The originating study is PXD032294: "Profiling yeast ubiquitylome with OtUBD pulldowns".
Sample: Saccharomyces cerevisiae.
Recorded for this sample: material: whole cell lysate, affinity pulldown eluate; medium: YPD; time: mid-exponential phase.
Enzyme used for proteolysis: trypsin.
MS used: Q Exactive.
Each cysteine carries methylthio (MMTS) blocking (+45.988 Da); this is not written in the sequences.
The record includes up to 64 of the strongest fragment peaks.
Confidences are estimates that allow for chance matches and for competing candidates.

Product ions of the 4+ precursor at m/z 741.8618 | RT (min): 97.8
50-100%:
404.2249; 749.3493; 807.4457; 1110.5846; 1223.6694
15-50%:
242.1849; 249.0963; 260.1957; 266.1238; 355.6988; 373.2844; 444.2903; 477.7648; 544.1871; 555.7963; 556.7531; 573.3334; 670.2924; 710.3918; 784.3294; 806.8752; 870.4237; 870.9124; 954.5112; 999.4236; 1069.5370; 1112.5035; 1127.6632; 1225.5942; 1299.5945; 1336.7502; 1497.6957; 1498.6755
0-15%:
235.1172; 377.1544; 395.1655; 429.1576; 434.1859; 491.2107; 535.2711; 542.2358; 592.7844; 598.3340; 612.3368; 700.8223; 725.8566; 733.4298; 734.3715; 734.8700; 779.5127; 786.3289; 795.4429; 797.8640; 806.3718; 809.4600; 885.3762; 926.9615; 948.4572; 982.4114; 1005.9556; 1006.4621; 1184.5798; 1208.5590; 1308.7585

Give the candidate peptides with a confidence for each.
HQEFQNTNIIKNPTDDDFPHEAVVR
Match probability: 99%

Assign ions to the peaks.
807.45 -> y7; 749.35 -> y13 2+; 404.22 -> y7 2+; 999.42 -> b8; 1112.50 -> b9; 710.39 -> y6; 444.29 -> y4; 355.70 -> y6 2+; 573.33 -> y5; 1225.59 -> b10; 266.12 -> b2; 1497.70 -> y13; 670.29 -> b5; 954.51 -> y8; 870.42 -> y15 2+; 806.88 -> y14 2+ isotope; 1299.59 -> y11; 242.18 -> internal IK; 249.10 -> b2-NH3; 784.33 -> b6; 556.75 -> b9 2+; 477.76 -> y8 2+; 544.19 -> internal PTDDD; 1069.54 -> y9; 1006.46 -> b17 2+ isotope; 542.24 -> b4; 806.37 -> y14 2+; 395.17 -> b3; 1184.58 -> y10; 885.38 -> b7; 734.87 -> b12 2+ isotope; 535.27 -> y9 2+; 235.12 -> internal PH; 700.82 -> y12 2+; 491.21 -> b8-H2O 2+; 734.37 -> b12 2+; 592.78 -> y10 2+; 377.15 -> b3-H2O; 926.96 -> y16 2+; 1005.96 -> b17 2+; 982.41 -> b8-NH3; 434.19 -> b7-H2O 2+; 429.16 -> internal PTDD; 948.46 -> b16 2+; 1208.56 -> b10-NH3; 797.86 -> y14-NH3 2+; 725.86 -> b12-NH3 2+